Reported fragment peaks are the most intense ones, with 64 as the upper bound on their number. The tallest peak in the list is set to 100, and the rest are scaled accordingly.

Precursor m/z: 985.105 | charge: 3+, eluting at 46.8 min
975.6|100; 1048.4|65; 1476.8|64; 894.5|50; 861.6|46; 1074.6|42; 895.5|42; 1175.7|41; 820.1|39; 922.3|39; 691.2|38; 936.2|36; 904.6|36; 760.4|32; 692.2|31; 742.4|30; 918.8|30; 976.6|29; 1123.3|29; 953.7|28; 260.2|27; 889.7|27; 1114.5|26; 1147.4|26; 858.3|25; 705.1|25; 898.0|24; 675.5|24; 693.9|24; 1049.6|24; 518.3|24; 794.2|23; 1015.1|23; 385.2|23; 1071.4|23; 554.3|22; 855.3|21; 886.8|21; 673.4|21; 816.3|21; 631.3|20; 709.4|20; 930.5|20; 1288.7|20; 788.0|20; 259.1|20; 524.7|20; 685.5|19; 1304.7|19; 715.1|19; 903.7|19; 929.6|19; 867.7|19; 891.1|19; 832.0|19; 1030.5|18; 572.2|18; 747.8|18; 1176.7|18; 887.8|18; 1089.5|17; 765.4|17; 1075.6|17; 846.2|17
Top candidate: EM[Oxidation]ESDTPEIVDSQGDETVNTEIEELK
Probability: 0.99
Modifications: oxidation on M2 | Chemical formula: C120H193N29O55S | Calculated mass: 2952.2918 Da | Matched intensity: 41% | Source protein: Protein GrpE (grpE, B8I306) | Protein positions: 25-50 | Measured neutral mass: 2952.293 Da
Peak identities: 260.2 is y2, 518.3 is y4, 631.3 is y5, 760.4 is y6, 861.6 is y7, 975.6 is y8, 1074.6 is y9, 1175.7 is y10, 1304.7 is y11, 1476.8 is y13, 953.7 is y17++, 1123.3 is y20++, 709.4 is b6, 1048.4 is b9, 1147.4 is b10, 259.1 is b2-H2O, 691.2 is b6-H2O, 1030.5 is b9-H2O, 976.6 is y8 iso1, 1075.6 is y9 iso1, 1176.7 is y10 iso1

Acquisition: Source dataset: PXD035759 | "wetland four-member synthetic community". A four-species synthetic wetland community (cellulolytic fermenter, sulfate reducer, hydrogenotrophic and acetoclastic methanogens) was grown on cellulose for 7 days, with or without daily sulfate addition, to study cross-feeding and the response to sulfate intrusion. Sample conditions: organism: Ruminiclostridium cellulolyticum + Desulfovibrio vulgaris + Methanospirillum hungatei + Methanosaeta concilii; strain: H10 + Hildenborough + JF-1 + GP6; material: cells (quad-culture cell pellet); medium: modified VM medium with 10 g/L cellulose. Digested with trypsin. Precursors were fragmented using HCD; instrument: LTQ Orbitrap Elite. Expect fragment mass errors of up to 0.5 m/z.